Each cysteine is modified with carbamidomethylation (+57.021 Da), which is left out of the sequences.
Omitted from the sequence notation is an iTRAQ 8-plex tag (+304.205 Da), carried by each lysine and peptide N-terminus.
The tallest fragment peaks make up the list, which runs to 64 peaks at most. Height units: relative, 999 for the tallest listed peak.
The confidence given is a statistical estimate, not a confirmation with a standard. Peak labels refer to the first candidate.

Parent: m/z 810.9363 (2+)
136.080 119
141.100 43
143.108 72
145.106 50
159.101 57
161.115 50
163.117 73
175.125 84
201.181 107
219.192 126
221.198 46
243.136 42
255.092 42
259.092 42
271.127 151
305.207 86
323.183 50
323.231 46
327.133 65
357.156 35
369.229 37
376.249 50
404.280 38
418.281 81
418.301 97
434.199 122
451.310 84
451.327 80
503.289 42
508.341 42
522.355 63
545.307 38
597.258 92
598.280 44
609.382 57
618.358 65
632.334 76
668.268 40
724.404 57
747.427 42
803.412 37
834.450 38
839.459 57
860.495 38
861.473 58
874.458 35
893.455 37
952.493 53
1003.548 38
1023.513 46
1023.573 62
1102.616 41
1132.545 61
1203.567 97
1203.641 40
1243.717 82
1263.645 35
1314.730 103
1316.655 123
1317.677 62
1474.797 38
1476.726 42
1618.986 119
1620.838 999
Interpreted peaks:
503.289: y4
632.334: y5 +E
874.458: y7 +IE
1132.545: y9 +EE
1203.567: y10 +A
418.301: b1 +L
747.427: b4 +AEE
860.495: b5 +I
1316.655: b9-NH3
Peptide candidates:
1. LAEEIEENTLR, probability 90%
Chemical formula: C62[13C]7H117N18[15N]O25 | Calculated mass: 1619.8673 Da | Precursor mass error: -5.7 ppm | Intensity explained: 12% | Bonds covered: 6 of 10 | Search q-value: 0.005 | Source protein: XS domain-containing protein (Ahy_A03g011363, A0A445DQL1) | Protein positions: 356-366 | Species: Arachis hypogaea | Measured neutral mass: 1619.858 Da | Order taken from the database: N8-R11

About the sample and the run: The biological source of the sample is Arachis hypogaea. Sample conditions: run type: fraction series; material: shell; extract: high-pH reversed-phase peptide fraction; itraq channels: mixed treatment conditions. For digestion, trypsin was used. What were the spectra measured on? TripleTOF 5600.